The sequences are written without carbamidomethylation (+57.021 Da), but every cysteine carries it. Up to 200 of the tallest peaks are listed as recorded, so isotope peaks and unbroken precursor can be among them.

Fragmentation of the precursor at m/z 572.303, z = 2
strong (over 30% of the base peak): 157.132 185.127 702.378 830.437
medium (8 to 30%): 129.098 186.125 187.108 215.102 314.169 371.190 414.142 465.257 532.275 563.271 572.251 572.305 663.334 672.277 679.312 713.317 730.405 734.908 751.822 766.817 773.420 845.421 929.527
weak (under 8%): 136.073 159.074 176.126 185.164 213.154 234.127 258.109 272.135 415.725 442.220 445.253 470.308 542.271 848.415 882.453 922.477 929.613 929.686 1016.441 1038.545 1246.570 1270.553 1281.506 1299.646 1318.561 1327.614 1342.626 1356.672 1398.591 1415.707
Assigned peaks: a2 = 187.108; b2 = 215.102; b3 = 314.169; b4 = 371.190; y8++ = 415.725; y9++ = 465.257; y4 = 532.275; p++ = 572.305; y6 = 702.378; y7 = 773.420; y8 = 830.437
Plausible peptides:
* DVVGAGLDELR | confident
Modified residues: none; Molecular formula: C48H82N14O18; Theoretical neutral mass: 1142.5932 Da; Share of listed intensity explained: 40%; Cleavages seen: 5 of 10; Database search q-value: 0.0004; Precursor neutral mass: 1142.591 Da

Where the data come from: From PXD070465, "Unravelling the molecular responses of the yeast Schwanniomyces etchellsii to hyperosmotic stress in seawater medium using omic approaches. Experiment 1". The peptides come from proteins digested with trypsin. Instrument | TripleTOF 6600+.